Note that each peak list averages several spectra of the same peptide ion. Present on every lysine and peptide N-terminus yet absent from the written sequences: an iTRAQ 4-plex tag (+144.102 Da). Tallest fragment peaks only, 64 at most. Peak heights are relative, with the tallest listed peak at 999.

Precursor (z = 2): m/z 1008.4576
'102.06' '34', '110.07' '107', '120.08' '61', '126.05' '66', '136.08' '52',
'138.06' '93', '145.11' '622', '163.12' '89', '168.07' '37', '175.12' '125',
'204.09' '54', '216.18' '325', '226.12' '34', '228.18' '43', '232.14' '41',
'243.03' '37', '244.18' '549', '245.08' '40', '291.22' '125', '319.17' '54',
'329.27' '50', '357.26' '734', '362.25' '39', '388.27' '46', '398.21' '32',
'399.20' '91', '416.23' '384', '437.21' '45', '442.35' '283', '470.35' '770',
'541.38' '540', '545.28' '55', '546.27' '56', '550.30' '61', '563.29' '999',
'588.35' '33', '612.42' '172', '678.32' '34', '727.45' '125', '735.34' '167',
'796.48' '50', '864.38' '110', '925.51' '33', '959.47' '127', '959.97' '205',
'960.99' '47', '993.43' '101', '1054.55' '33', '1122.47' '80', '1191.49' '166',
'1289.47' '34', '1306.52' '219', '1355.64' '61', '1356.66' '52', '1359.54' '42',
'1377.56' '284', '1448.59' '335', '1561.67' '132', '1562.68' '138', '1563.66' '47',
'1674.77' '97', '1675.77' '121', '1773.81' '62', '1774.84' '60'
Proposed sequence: VLLAADS[+79.9663]EEEGDFPSGR
Confidence: 99%
PTMs: phosphorylation on S7 | Monoisotopic mass: 2014.9007 Da | Intensity explained: 88% | Backbone bonds with an ion: 16 of 16 | Protein match: Mediator of DNA damage checkpoint protein 1 (Mdc1, Q5PSV9) | Residues: 162-178
Ion assignments:
mz,ion
175.12,y1
232.14,y2
319.17,y3
416.23,y4
563.29,y5
678.32,y6
735.34,y7
864.38,y8
993.43,y9
1122.47,y10
1289.47,y11
244.18,b1
357.26,b2
470.35,b3
541.38,b4
612.42,b5
727.45,b6
398.21,y4-H2O
399.20,y4-NH3
545.28,y5-H2O
546.27,y5-NH3
1191.49,y11-H3PO4
1306.52,y12-H3PO4
1377.56,y13-H3PO4
1448.59,y14-H3PO4
1561.67,y15-H3PO4
1674.77,y16-H3PO4
796.48,b7-H3PO4
925.51,b8-H3PO4
1054.55,b9-H3PO4
1355.64,b12-H3PO4
216.18,a1
329.27,a2
442.35,a3
959.47,prec-H3PO4^2
102.06,E immonium
120.08,F immonium
145.11,cleaved tag
959.97,prec-H3PO4^2+i
1356.66,b12-H3PO4+i
1562.68,y15-H3PO4+i
1563.66,y15-H3PO4+2i
1675.77,y16-H3PO4+i

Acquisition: The sample derives from Mus musculus. The data were collected using HCD fragmentation.